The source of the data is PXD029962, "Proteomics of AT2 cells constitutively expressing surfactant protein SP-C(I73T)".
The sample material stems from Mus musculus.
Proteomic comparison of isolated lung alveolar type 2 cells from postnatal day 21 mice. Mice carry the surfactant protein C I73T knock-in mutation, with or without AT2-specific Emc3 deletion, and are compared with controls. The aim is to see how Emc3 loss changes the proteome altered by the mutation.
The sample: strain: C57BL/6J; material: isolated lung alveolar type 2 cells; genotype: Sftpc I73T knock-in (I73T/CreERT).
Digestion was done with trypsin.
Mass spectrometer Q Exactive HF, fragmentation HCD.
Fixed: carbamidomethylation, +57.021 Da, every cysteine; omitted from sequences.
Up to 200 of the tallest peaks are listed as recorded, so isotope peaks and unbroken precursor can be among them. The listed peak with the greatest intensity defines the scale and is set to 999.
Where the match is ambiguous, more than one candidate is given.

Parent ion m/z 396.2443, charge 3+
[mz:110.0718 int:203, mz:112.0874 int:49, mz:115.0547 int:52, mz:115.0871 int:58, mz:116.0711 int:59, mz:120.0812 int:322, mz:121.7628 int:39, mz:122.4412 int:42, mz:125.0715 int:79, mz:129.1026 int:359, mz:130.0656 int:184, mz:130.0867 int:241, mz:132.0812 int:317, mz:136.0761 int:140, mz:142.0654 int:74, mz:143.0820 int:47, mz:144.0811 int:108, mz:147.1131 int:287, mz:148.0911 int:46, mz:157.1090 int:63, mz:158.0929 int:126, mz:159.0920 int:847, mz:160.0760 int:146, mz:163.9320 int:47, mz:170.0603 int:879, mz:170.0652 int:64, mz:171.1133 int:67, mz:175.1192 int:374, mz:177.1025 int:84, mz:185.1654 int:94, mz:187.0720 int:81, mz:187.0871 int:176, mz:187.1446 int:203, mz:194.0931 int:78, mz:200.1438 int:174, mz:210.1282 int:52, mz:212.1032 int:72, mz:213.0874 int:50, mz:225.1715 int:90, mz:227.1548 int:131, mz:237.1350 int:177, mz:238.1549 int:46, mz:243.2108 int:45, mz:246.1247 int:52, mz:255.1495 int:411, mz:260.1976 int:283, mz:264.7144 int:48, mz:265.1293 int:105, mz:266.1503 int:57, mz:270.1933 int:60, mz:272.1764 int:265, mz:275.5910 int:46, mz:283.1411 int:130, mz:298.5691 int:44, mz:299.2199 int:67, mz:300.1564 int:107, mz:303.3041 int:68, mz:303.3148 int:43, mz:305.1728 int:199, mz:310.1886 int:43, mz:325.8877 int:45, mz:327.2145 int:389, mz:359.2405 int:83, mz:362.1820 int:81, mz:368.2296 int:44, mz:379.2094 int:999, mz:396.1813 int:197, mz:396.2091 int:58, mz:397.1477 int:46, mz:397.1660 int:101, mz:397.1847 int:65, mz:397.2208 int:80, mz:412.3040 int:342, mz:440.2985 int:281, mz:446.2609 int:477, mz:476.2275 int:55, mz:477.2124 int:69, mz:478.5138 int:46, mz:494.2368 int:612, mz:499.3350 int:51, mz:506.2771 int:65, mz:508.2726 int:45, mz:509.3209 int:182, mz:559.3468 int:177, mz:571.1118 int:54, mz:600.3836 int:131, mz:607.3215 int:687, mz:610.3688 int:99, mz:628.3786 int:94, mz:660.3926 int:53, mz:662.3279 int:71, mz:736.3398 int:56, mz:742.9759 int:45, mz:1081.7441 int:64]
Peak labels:
147.1131	y1
260.1976	y2
446.2609	y4
559.3468	y5
660.3926	y6
270.1933	b2
327.2145	b3
440.2985	b4
628.3786	b6
129.1026	y1-H2O
130.0867	y1-NH3
310.1886	b3-NH3
509.3209	b5-H2O
610.3688	b6-H2O
299.2199	a3
412.3040	a4
600.3836	a6
112.0874	Imm-R-NH3
Best hit: RLGLSTLGELK
ID confidence: confident
Competing matches: -
PTMs: none | Calculated monoisotopic mass: 1185.7081 Da | Error: +2.5 ppm | Share of listed intensity explained: 24% | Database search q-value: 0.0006 | Taxon: Mus musculus